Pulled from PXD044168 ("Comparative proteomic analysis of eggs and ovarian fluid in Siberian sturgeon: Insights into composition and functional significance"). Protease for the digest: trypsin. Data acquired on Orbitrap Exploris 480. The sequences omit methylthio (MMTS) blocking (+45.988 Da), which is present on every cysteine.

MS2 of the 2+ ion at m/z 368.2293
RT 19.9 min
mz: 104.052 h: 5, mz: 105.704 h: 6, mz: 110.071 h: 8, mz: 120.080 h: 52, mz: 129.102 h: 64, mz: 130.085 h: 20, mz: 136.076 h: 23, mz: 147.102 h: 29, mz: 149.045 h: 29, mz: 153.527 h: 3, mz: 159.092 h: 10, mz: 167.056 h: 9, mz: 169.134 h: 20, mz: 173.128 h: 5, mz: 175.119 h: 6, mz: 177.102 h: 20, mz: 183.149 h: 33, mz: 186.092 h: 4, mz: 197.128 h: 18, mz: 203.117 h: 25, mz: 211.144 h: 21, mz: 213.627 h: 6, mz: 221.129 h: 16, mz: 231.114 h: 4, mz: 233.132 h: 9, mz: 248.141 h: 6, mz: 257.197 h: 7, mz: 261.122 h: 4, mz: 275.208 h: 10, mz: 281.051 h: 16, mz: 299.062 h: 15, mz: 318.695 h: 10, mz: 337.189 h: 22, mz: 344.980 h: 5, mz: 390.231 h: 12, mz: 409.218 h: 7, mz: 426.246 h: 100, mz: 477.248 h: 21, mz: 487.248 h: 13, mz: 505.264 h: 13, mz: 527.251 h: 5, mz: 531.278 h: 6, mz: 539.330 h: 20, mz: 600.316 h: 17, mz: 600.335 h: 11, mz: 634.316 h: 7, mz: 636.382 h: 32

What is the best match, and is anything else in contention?
* VPLPGPR | 98%

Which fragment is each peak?
  169.134 a2+
  175.119 y1+
  197.128 b2+
  213.627 y4++
  318.695 y6++
  409.218 y4-NH3+
  426.246 y4+
  539.330 y5+
  636.382 y6+

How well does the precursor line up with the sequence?
Calc. m/z 368.2292, error +0.2 ppm.

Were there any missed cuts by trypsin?
No, none.

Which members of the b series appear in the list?
b2.

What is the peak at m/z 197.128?
The ion observed at m/z 197.128 is b2+. It represents the first 2 residues (VP), charge 1+.